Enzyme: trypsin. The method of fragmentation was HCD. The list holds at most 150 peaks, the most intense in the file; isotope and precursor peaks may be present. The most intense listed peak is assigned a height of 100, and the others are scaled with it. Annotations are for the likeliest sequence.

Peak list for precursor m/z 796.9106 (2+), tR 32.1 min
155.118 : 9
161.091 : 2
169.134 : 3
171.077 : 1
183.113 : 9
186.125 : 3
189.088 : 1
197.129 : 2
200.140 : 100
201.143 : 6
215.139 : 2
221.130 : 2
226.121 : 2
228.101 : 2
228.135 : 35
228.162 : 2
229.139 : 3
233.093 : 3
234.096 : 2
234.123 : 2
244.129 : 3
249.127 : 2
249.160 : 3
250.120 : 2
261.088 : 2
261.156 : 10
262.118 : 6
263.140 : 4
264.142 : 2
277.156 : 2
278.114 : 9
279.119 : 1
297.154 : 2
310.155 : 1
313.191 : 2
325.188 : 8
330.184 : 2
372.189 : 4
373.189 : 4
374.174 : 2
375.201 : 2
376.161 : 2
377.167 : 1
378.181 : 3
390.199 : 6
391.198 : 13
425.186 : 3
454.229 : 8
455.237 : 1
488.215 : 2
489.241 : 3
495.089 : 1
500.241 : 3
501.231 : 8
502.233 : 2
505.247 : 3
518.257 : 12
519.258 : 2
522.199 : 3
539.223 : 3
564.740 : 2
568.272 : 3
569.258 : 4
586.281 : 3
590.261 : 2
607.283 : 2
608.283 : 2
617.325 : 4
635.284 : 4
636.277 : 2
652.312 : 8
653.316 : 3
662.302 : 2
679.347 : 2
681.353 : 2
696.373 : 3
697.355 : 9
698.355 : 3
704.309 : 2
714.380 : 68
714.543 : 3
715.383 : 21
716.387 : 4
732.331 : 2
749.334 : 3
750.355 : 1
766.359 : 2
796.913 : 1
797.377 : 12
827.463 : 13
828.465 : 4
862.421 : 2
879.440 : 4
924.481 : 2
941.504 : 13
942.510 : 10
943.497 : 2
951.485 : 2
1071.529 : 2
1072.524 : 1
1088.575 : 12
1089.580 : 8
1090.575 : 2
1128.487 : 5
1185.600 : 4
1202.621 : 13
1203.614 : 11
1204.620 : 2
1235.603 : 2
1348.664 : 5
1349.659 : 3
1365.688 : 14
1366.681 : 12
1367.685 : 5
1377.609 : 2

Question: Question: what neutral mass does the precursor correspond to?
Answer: Neutral mass = 2 × (m/z − 1.00728) = 1591.807 Da.

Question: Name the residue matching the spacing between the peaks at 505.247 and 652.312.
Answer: Gap 147.065: phenylalanine (F), residue mass 147.068.

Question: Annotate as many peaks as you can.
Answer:
internal PV-CO 169.13
internal PV 197.13
a2+ 200.14
a2+ iso1 201.14
b2+ 228.14
b2+ iso1 229.14
internal NF-CO 234.12
y2-NH3+ 244.13
internal IY-CO 249.16
internal YN-CO 250.12
y2+ 261.16
internal NF 262.12
internal IY 277.16
internal YN 278.11
internal YN iso1 279.12
internal NLP 325.19
y3-H2O+ 372.19
b3-NH3+ 374.17
internal FNL 375.20
internal NFN 376.16
internal NFN iso1 377.17
y3+ 390.20
b3+ 391.20
internal YNF 425.19
internal PVQE 454.23
internal PVQE iso1 455.24
b4-NH3+ 488.22
y4-H2O+ 500.24
y4-NH3+ 501.23
y4-NH3+ iso1 502.23
b4+ 505.25
y4+ 518.26
y4+ iso1 519.26
internal YNFN 539.22
internal PVQEN 568.27
y5+ 617.33
b5-NH3+ 635.28
b5+ 652.31
b5+ iso1 653.32
y6-H2O+ 696.37
y6-NH3+ 697.36
y6-NH3+ iso1 698.36
y6+ 714.38
y6+ iso1 715.38
y6+ iso2 716.39
b6-NH3+ 749.33
b6+ 766.36
p++ 796.91
y7+ 827.46
y7+ iso1 828.47
b7+ 879.44
y8-NH3+ 924.48
y8+ 941.50
y8+ iso1 942.51
y9+ 1088.58
y9+ iso1 1089.58
y9+ iso2 1090.58
b10-H2O+ 1185.60
y10+ 1202.62
y10+ iso1 1203.61
y10+ iso2 1204.62
y11-NH3+ 1348.66
y11-NH3+ iso1 1349.66
y11+ 1365.69
y11+ iso1 1366.68
y11+ iso2 1367.69

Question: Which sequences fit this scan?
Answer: NIYNFNLPVQENK, confident

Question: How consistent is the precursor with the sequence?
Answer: Theoretical m/z 796.9070; mass error +4.5 ppm.